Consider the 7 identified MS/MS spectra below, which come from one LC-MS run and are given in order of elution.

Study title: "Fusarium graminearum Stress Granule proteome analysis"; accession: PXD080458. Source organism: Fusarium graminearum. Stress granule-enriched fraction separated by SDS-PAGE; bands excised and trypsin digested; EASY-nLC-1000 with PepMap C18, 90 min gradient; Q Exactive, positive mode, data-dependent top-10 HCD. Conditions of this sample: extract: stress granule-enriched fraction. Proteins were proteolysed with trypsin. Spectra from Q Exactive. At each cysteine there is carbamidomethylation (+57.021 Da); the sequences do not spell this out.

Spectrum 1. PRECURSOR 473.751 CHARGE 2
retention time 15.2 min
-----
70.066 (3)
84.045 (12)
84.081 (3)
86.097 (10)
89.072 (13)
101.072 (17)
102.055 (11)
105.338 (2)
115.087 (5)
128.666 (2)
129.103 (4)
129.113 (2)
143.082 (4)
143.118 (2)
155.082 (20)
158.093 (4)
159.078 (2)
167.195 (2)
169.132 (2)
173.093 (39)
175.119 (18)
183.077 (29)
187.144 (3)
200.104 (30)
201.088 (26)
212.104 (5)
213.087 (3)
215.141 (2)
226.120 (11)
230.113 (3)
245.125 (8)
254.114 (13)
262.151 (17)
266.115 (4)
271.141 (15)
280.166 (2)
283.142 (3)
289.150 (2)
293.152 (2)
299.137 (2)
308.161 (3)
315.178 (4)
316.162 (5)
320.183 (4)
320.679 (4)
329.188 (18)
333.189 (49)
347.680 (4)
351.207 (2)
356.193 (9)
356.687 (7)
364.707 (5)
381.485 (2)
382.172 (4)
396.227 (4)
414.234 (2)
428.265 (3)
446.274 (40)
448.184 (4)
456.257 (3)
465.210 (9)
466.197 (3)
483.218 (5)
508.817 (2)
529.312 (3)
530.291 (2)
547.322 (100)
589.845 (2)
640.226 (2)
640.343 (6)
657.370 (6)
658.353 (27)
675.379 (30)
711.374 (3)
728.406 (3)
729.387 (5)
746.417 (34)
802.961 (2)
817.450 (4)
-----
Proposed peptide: EAAQTLASR (0.99)
Theoretical neutral mass: 945.4880 Da
Precursor neutral mass: 945.487 Da
Peak annotations: immonium E-H2O at 84.045, immonium L/I at 86.097, immonium Q at 101.072, a(1) at 102.055, int AA-CO at 115.087, immonium R at 129.113, int AA at 143.082, y(1)-NH3 at 158.093, int AS at 159.078, a(2) at 173.093, y(1) at 175.119, b(2)-H2O at 183.077, int TL-CO at 187.144, int AQ at 200.104, b(2) at 201.088, int QT-H2O at 212.104, int TL at 215.141, int QT at 230.113, y(2)-NH3 at 245.125, b(3)-H2O at 254.114, y(2) at 262.151, int AAQ at 271.141, y(3)-H2O at 315.178, y(3)-NH3 at 316.162, y(6)-H2O++ at 329.188, y(3) at 333.189, y(7)-H2O++ at 364.707, b(4)-H2O at 382.172, int AQTL at 414.234, y(4)-H2O at 428.265, y(4) at 446.274, b(5)-H2O at 483.218, y(5)-H2O at 529.312, y(5)-NH3 at 530.291, y(5) at 547.322, y(6)-H2O at 657.370, y(6)-NH3 at 658.353, y(6) at 675.379, y(7)-H2O at 728.406, y(7)-NH3 at 729.387, y(7) at 746.417, y(8) at 817.450

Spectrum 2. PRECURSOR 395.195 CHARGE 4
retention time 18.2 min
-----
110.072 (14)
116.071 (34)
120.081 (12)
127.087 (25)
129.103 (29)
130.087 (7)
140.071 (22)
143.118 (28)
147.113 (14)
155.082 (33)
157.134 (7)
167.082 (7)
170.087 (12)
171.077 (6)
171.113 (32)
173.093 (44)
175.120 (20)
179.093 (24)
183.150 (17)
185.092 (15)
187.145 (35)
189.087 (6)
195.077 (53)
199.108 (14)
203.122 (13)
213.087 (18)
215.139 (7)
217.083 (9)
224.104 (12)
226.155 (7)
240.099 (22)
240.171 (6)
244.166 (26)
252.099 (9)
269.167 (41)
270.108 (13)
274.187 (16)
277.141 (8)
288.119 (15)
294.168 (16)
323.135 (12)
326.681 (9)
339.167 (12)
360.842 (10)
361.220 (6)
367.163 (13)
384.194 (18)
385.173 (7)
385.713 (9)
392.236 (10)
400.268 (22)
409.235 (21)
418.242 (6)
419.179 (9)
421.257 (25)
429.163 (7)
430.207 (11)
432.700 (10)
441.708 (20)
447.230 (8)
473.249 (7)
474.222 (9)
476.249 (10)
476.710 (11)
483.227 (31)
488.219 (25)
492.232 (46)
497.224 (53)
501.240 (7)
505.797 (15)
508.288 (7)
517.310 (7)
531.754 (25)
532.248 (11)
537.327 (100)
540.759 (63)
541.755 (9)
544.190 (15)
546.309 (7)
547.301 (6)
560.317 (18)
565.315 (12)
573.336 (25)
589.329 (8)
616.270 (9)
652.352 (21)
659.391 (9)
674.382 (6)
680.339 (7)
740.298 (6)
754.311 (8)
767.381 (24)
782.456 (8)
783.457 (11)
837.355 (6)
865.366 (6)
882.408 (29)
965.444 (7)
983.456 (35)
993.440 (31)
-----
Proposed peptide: ETGPLPTDDDHRPK (0.99)
Theoretical neutral mass: 1576.7481 Da
Precursor neutral mass: 1576.751 Da
Peak annotations: immonium H at 110.072, y(1)-H2O at 129.103, y(1)-NH3 at 130.087, y(1) at 147.113, b(2)-H2O at 213.087, y(2)-H2O at 226.155, y(2) at 244.166, y(4)++ at 269.167, b(3)-H2O at 270.108, b(3) at 288.119, y(5)++ at 326.681, y(9)+++ at 360.842, b(4)-H2O at 367.163, y(6)++ at 384.194, b(4) at 385.173, y(3) at 400.268, int PTDD at 429.163, y(7)-H2O++ at 432.700, y(7)++ at 441.708, y(8)-H2O++ at 483.227, y(8)++ at 492.232, y(9)-H2O++ at 531.754, y(9)-NH3++ at 532.248, y(4) at 537.327, y(9)++ at 540.759, int PTDDD at 544.190, y(5) at 652.352, y(6) at 767.381, y(7) at 882.408, y(8)-H2O at 965.444, y(8) at 983.456

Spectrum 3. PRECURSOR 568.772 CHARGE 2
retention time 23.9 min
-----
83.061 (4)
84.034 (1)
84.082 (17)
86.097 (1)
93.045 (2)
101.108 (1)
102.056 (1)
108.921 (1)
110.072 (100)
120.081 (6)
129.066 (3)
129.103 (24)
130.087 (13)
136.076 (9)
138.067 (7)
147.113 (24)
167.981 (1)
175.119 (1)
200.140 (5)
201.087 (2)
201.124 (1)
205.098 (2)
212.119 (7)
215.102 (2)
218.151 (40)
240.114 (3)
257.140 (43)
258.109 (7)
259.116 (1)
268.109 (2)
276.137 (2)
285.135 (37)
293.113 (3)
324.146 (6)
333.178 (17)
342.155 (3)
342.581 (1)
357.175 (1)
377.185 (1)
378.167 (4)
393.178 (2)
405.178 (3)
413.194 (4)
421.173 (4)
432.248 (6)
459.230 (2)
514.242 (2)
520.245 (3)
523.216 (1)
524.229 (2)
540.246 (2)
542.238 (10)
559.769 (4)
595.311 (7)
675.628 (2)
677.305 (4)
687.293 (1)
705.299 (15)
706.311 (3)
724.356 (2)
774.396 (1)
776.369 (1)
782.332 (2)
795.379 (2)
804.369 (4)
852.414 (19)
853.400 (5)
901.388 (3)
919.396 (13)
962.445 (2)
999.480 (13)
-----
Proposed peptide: HFGAEYVDAK (0.99)
Theoretical neutral mass: 1135.5298 Da
Precursor neutral mass: 1135.529 Da
Peak annotations: immonium K-NH3 at 84.082, immonium K at 101.108, immonium E at 102.056, immonium H at 110.072, immonium F at 120.081, int GA at 129.066, y(1)-H2O at 129.103, y(1)-NH3 at 130.087, immonium Y at 136.076, y(1) at 147.113, y(2)-H2O at 200.140, int AE at 201.087, y(2)-NH3 at 201.124, int FG at 205.098, int VD at 215.102, y(2) at 218.151, a(2) at 257.140, int GAE at 258.109, int FGA at 276.137, b(2) at 285.135, int EY at 293.113, b(3)-H2O at 324.146, y(3) at 333.178, b(3) at 342.155, int YVD at 378.167, int FGAE at 405.178, b(4) at 413.194, int GAEY at 421.173, y(4) at 432.248, a(5) at 514.242, b(5)-H2O at 524.229, b(5) at 542.238, precursor-H2O++ at 559.769, y(5) at 595.311, a(6) at 677.305, b(6)-H2O at 687.293, b(6) at 705.299, y(6) at 724.356, a(7) at 776.369, b(7) at 804.369, y(8) at 852.414, b(8)-H2O at 901.388, b(8) at 919.396, y(9) at 999.480

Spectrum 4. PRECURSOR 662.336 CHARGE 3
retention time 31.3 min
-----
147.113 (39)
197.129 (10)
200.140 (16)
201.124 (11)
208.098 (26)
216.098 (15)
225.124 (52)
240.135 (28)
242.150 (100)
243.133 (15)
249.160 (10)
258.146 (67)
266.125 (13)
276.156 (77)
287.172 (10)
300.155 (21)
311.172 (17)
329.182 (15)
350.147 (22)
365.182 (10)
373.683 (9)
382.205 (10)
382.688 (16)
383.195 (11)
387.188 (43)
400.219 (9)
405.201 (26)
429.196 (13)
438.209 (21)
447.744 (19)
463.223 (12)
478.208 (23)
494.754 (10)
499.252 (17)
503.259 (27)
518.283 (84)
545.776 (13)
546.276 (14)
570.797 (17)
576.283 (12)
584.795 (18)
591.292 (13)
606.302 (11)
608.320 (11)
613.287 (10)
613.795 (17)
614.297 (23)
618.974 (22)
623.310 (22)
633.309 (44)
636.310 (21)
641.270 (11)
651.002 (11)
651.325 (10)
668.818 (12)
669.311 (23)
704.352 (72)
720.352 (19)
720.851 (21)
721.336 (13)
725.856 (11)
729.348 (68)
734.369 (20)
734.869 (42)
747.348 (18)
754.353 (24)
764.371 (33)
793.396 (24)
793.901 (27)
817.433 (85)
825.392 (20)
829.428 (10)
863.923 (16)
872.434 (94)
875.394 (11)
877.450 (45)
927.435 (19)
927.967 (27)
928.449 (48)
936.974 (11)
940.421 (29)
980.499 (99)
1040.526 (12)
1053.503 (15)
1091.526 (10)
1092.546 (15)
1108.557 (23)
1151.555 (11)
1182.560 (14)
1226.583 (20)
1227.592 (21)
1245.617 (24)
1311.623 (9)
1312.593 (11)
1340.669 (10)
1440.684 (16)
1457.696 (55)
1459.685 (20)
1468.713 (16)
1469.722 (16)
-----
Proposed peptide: LQSAKPDHQYLADLEEK (0.99)
Theoretical neutral mass: 1983.9902 Da
Precursor neutral mass: 1983.986 Da
Peak annotations: y(1) at 147.113, int AK at 200.140, int QS at 216.098, b(2)-NH3 at 225.124, b(2) at 242.150, int LE at 243.133, y(2)-H2O at 258.146, int HQ at 266.125, y(2) at 276.156, int SAK at 287.172, int LAD at 300.155, b(3)-H2O at 311.172, b(3) at 329.182, int PDH at 350.147, b(4)-H2O at 382.205, b(4)-NH3 at 383.195, y(3)-H2O at 387.188, b(4) at 400.219, y(3) at 405.201, int ADLE at 429.196, int YLAD at 463.223, int PDHQ at 478.208, b(9)-NH3++ at 494.754, b(9)++ at 503.259, y(4) at 518.283, y(9)-H2O++ at 545.776, y(9)-NH3++ at 546.276, b(10)-NH3++ at 576.283, b(10)++ at 584.795, y(10)-H2O++ at 614.297, y(10)++ at 623.310, y(5) at 633.309, int PDHQY at 641.270, y(6) at 704.352, y(12)-H2O++ at 720.352, y(12)-H2O++ 13C at 720.851, b(13)-NH3++ at 725.856, y(12)++ at 729.348, b(13)++ at 734.369, int PDHQYL at 754.353, y(13)++ at 793.396, y(13)++ 13C at 793.901, y(7) at 817.433, y(15)-NH3++ at 863.923, y(15)++ at 872.434, b(8) at 877.450, y(8) at 980.499, y(9)-NH3 at 1091.526, y(9) at 1108.557, b(10)-NH3 at 1151.555, y(10)-H2O at 1227.592, y(10) at 1245.617, y(12)-NH3 at 1440.684, y(12) at 1457.696

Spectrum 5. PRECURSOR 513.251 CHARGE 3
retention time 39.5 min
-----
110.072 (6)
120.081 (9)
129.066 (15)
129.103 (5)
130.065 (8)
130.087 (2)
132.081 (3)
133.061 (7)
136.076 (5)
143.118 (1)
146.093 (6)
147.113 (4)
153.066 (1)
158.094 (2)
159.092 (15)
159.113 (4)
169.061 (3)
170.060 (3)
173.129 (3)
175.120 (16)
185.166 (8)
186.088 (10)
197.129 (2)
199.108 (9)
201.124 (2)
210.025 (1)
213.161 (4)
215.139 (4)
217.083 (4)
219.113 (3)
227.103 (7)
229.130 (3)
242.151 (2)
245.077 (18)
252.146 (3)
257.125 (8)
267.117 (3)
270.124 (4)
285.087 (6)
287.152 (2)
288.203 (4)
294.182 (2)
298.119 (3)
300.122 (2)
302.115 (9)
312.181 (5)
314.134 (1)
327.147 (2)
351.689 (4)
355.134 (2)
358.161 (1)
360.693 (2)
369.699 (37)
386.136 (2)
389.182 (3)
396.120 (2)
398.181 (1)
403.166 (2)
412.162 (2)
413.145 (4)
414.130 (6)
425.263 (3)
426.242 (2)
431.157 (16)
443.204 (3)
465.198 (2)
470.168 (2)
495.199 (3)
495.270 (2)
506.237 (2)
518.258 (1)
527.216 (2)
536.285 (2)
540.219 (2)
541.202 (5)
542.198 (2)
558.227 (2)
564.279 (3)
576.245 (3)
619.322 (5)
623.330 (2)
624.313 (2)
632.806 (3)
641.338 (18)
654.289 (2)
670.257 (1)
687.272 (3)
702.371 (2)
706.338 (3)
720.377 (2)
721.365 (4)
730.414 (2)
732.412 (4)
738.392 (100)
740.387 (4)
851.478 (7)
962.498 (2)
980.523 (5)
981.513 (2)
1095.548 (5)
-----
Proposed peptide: AGQWDEIPESLHR (0.99)
Theoretical neutral mass: 1536.7321 Da
Precursor neutral mass: 1536.731 Da
Peak annotations: immonium H at 110.072, b(2) at 129.066, y(1)-NH3 at 158.094, immonium W at 159.092, int SL-CO at 173.129, y(1) at 175.120, int GQ at 186.088, int PE-CO at 199.108, int SL at 201.124, int ES at 217.083, int PE at 227.103, a(3) at 229.130, int DE at 245.077, b(3) at 257.125, int WD at 302.115, y(2) at 312.181, int PES at 314.134, int DEI at 358.161, y(6)-H2O++ at 360.693, y(6)++ at 369.699, int WDE-H2O at 413.145, y(3) at 425.263, y(7)++ at 426.242, int WDE at 431.157, b(4) at 443.204, y(4)-NH3 at 495.270, b(5)-H2O at 540.219, b(5)-NH3 at 541.202, b(5) at 558.227, int PESLH at 564.279, y(5)-H2O at 623.330, y(5)-NH3 at 624.313, y(10)-NH3++ at 632.806, y(5) at 641.338, b(6) at 687.272, y(6)-H2O at 720.377, y(6)-NH3 at 721.365, y(6) at 738.392, y(7) at 851.478, y(8) at 980.523, y(9) at 1095.548

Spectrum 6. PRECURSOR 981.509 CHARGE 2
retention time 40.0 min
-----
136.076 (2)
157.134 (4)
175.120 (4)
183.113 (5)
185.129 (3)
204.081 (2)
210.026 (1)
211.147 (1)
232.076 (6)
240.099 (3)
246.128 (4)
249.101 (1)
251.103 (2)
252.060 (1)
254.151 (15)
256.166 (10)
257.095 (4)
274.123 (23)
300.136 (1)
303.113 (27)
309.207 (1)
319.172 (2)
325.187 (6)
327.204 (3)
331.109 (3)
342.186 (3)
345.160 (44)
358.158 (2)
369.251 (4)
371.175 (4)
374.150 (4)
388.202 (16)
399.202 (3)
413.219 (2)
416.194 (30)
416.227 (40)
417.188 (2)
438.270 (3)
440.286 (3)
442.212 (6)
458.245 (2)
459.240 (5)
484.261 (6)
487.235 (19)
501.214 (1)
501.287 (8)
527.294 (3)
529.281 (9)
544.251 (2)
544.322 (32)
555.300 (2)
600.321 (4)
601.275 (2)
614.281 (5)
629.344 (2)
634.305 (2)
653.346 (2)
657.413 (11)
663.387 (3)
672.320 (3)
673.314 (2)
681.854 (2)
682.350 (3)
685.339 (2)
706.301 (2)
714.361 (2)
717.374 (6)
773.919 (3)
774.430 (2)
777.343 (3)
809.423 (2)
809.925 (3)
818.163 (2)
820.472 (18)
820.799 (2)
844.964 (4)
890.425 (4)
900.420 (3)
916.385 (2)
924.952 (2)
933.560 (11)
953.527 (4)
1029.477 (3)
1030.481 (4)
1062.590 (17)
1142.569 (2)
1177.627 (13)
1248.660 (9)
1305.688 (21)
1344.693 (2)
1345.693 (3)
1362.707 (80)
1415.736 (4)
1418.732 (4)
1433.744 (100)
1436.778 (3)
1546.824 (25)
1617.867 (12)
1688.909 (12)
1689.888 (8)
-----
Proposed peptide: LCAAIAGGADEIYIKPGSR (0.99)
Theoretical neutral mass: 1961.0040 Da
Precursor neutral mass: 1961.003 Da
Peak annotations: immonium Y at 136.076, int AI-CO at 157.134, y(1) at 175.120, int AI at 185.129, int CA-CO at 204.081, int CA at 232.076, a(2) at 246.128, int AAI at 256.166, b(2) at 274.123, int CAA at 303.113, y(3) at 319.172, int AAIA at 327.204, b(3) at 345.160, a(4) at 388.202, y(4)-NH3 at 399.202, b(4) at 416.194, y(4) at 416.227, a(5) at 501.287, y(5)-NH3 at 527.294, b(5) at 529.281, y(5) at 544.322, b(6) at 600.321, y(12)++ at 653.346, y(6) at 657.413, y(13)++ at 681.854, y(13)++ 13C at 682.350, b(8) at 714.361, y(14)++ at 717.374, y(15)++ at 773.919, y(16)++ at 809.423, y(16)++ 13C at 809.925, y(7) at 820.472, y(17)++ at 844.964, b(10) at 900.420, y(8) at 933.560, b(11) at 1029.477, b(11) 13C at 1030.481, y(9) at 1062.590, b(12) at 1142.569, y(10) at 1177.627, y(11) at 1248.660, y(12) at 1305.688, y(13)-H2O at 1344.693, y(13)-NH3 at 1345.693, y(13) at 1362.707, y(14)-H2O at 1415.736, y(14) at 1433.744, b(15) at 1546.824, y(16) at 1617.867, y(17) at 1688.909

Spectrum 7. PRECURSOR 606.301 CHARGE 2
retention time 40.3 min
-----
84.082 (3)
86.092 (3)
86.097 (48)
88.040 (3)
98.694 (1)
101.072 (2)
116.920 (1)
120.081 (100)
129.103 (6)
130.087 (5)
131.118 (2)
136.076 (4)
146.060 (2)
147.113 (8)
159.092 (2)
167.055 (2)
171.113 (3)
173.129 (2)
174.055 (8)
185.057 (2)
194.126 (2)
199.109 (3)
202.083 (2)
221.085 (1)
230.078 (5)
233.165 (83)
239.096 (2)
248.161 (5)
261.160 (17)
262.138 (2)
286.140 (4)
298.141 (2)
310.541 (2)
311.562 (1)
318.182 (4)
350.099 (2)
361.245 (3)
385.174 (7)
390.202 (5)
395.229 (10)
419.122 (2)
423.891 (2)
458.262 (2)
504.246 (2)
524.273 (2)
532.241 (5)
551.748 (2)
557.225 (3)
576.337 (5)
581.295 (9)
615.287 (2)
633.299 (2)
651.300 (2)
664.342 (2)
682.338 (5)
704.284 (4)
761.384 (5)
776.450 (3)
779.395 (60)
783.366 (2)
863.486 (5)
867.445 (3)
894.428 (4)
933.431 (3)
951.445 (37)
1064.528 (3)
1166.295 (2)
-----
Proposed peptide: FLGDPTGEFTK (0.99)
Theoretical neutral mass: 1210.5870 Da
Precursor neutral mass: 1210.587 Da
Peak annotations: immonium K-NH3 at 84.082, immonium L/I at 86.097, immonium D at 88.040, immonium F at 120.081, y(1)-H2O at 129.103, y(1)-NH3 at 130.087, y(1) at 147.113, int LG at 171.113, int PT at 199.109, a(2) at 233.165, y(2) at 248.161, b(2) at 261.160, int LGD at 286.140, b(3) at 318.182, int PTGE at 385.174, y(7)++ at 390.202, y(3) at 395.229, y(4) at 524.273, int PTGEF at 532.241, y(5) at 581.295, y(6) at 682.338, y(7)-H2O at 761.384, y(7) at 779.395, y(8) at 894.428, y(9)-H2O at 933.431, y(9) at 951.445, y(10) at 1064.528